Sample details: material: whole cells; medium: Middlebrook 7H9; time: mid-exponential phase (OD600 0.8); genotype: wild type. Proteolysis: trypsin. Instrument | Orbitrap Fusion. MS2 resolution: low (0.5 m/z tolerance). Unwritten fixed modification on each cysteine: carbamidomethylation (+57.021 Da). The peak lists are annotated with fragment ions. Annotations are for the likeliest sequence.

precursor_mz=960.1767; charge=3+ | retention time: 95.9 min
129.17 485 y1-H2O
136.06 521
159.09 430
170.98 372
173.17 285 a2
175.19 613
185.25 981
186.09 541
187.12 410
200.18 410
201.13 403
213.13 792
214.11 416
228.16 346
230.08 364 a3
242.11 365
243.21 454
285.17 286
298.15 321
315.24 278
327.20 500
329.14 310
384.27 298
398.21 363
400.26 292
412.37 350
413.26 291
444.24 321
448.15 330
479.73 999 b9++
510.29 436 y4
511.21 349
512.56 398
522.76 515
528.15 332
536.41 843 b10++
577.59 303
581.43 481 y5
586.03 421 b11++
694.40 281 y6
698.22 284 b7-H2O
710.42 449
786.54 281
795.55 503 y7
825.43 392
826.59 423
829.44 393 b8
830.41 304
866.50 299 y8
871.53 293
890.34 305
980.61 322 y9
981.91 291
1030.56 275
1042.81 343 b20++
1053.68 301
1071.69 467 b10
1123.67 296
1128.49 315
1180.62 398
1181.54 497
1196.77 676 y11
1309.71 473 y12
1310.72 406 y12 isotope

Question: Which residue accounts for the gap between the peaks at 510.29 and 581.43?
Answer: gap=71.14; residue=alanine (A); residue mass=71.04

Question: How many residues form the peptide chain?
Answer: The peptide has 27 residues.

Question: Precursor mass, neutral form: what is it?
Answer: Evaluating 3 × (m/z − 1.00728) gives 2877.508 Da.

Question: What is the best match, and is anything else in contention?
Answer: AEGKNTDIEIVAVNDLTDNATLAHLLK (almost certain, 98%)

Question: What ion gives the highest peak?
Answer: The m/z 479.73 peak is b9++, meaning the first 9 residues (AEGKNTDIE), charge 2+.

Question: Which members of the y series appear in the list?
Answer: y4, y5, y6, y7, y8, y9, y11 and y12.